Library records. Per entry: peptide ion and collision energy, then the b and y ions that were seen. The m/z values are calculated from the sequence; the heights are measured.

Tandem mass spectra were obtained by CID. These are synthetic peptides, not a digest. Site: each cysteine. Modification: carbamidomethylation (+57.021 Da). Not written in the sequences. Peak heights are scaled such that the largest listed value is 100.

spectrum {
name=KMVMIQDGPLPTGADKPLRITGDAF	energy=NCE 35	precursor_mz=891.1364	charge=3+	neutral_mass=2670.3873
- 359.21 (3%) b3
- 490.25 (5%) b4
- 495.27 (2%) y9++
- 510.22 (1%) y5
- 559.32 (16%) y10++
- 603.34 (12%) b5
- 652.35 (2%) y12++
- 656.34 (1%) b12++
- 680.86 (4%) y13++
- 731.39 (6%) b6
- 777.89 (2%) b15++
- 779.91 (47%) y15++
- 836.46 (17%) y16++
- 841.93 (7%) b16++
- 846.42 (37%) b7
- 903.44 (4%) b8
- 913.49 (100%) y18++
- 971.01 (22%) y19++
- 989.54 (35%) y9
- 1000.50 (1%) b9
- 1025.05 (2%) b19++
- 1035.04 (22%) y20++
- 1081.59 (3%) b20++
- 1091.58 (31%) y21++
- 1113.58 (24%) b10
- 1117.64 (9%) y10
- 1132.12 (3%) b21++
- 1157.10 (33%) y22++
- 1160.63 (1%) b22++
- 1206.63 (37%) y23++
- 1210.63 (2%) b11
- 1218.14 (2%) b23++
- 1232.66 (5%) y11
- 1253.66 (4%) b24++
- 1272.15 (33%) y24++
- 1303.70 (2%) y12
- 1311.68 (2%) b12
- 1360.72 (3%) y13
- 1439.74 (1%) b14
- 1461.77 (1%) y14
- 1554.77 (6%) b15
- 1558.82 (7%) y15
- 1825.98 (2%) y18
}

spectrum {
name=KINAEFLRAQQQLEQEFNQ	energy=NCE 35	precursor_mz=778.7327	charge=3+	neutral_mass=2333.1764
- 261.12 (6%) y2
- 408.19 (5%) y3
- 408.73 (1%) b7++
- 486.78 (5%) b8++
- 522.30 (2%) b9++
- 537.23 (3%) y4
- 586.33 (8%) b10++
- 650.36 (11%) b11++
- 665.29 (8%) y5
- 714.39 (16%) b12++
- 759.87 (2%) y12++
- 770.93 (12%) b13++
- 794.33 (3%) y6
- 816.46 (2%) b7
- 835.45 (48%) b14++
- 899.48 (43%) b15++
- 907.42 (3%) y7
- 964.01 (79%) b16++
- 1035.47 (2%) y8
- 1037.54 (100%) b17++
- 1047.01 (1%) y17++
- 1094.56 (77%) b18++
- 1103.55 (1%) y18++
- 1163.53 (2%) y9
}

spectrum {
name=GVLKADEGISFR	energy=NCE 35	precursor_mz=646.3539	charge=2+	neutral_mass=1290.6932
- 270.18 (3%) b3
- 322.19 (2%) y2
- 357.20 (1%) b7++
- 398.28 (3%) b4
- 409.22 (12%) y3
- 442.25 (7%) b9++
- 469.31 (11%) b5
- 485.76 (2%) b10++
- 511.77 (46%) y9++
- 522.30 (3%) y4
- 559.30 (3%) b11++
- 568.31 (52%) y10++
- 579.32 (22%) y5
- 584.34 (14%) b6
- 617.84 (4%) y11++
- 708.37 (28%) y6
- 713.38 (7%) b7
- 770.40 (1%) b8
- 823.39 (38%) y7
- 883.49 (5%) b9
- 894.43 (100%) y8
- 970.52 (1%) b10
- 1022.53 (18%) y9
- 1117.59 (4%) b11
- 1135.61 (4%) y10
}

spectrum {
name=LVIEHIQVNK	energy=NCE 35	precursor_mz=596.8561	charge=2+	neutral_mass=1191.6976
- 213.16 (18%) b2
- 261.16 (15%) y2
- 326.24 (8%) b3
- 360.22 (15%) y3
- 369.72 (20%) y6++
- 434.24 (10%) y7++
- 455.29 (5%) b4
- 466.78 (12%) b8++
- 488.28 (19%) y4
- 490.78 (100%) y8++
- 523.80 (5%) b9++
- 540.31 (19%) y9++
- 592.35 (1%) b5
- 601.37 (3%) y5
- 705.43 (23%) b6
- 738.43 (34%) y6
- 833.49 (21%) b7
- 867.47 (37%) y7
- 932.56 (23%) b8
- 980.55 (40%) y8
- 1046.60 (8%) b9
}

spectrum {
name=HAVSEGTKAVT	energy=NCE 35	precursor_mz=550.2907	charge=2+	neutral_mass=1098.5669
- 209.10 (18%) b2
- 219.13 (1%) y2
- 262.63 (1%) b5++
- 290.17 (11%) y3
- 291.14 (2%) b6++
- 308.17 (9%) b3
- 395.20 (7%) b4
- 396.71 (7%) y8++
- 405.71 (8%) b8++
- 418.27 (2%) y4
- 441.23 (41%) b9++
- 446.24 (6%) y9++
- 481.76 (25%) y10++
- 490.76 (100%) b10++
- 519.31 (8%) y5
- 524.25 (12%) b5
- 576.34 (5%) y6
- 581.27 (4%) b6
- 682.32 (16%) b7
- 705.38 (2%) y7
- 792.41 (21%) y8
- 810.41 (12%) b8
- 881.45 (6%) b9
- 891.48 (30%) y9
- 962.52 (5%) y10
- 980.52 (3%) b10
}

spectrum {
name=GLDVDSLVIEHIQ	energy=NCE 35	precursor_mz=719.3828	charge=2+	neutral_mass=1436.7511
- 260.16 (6%) y2
- 286.14 (7%) b3
- 385.21 (6%) b4
- 397.22 (25%) y3
- 500.24 (9%) b5
- 526.26 (33%) y4
- 527.28 (7%) y9++
- 576.82 (3%) y10++
- 587.27 (8%) b6
- 589.81 (9%) b11++
- 634.33 (6%) y11++
- 639.35 (100%) y5
- 646.35 (16%) b12++
- 690.87 (3%) y12++
- 700.35 (38%) b7
- 738.41 (62%) y6
- 799.42 (58%) b8
- 851.50 (15%) y7
- 912.50 (27%) b9
- 938.53 (20%) y8
- 1041.55 (28%) b10
- 1053.56 (34%) y9
- 1152.63 (5%) y10
- 1178.61 (17%) b11
- 1267.65 (3%) y11
- 1291.69 (46%) b12
}

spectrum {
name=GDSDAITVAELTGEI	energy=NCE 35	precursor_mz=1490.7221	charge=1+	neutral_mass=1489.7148
- 446.15 (1%) b5
- 732.38 (13%) y7
- 759.35 (8%) b8
- 830.39 (3%) b9
- 831.45 (5%) y8
- 932.49 (5%) y9
- 959.43 (24%) b10
- 1045.58 (5%) y10
- 1072.52 (16%) b11
- 1116.61 (2%) y11
- 1173.56 (20%) b12
- 1230.58 (15%) b13
- 1231.64 (1%) y12
- 1359.63 (100%) b14
- 1433.70 (1%) y14
}

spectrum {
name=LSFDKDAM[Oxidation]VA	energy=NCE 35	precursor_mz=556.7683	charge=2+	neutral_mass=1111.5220
- 189.12 (11%) y2
- 201.12 (12%) b2
- 336.16 (5%) y3
- 348.19 (1%) b3
- 389.19 (1%) b7++
- 407.20 (3%) y4
- 456.71 (20%) y8++
- 463.22 (65%) b4
- 500.23 (9%) y9++
- 512.24 (100%) b9++
- 522.22 (7%) y5
- 591.31 (9%) b5
- 650.32 (8%) y6
- 706.34 (4%) b6
- 765.34 (15%) y7
- 777.38 (7%) b7
- 912.41 (40%) y8
- 924.41 (63%) b8
- 999.45 (6%) y9
}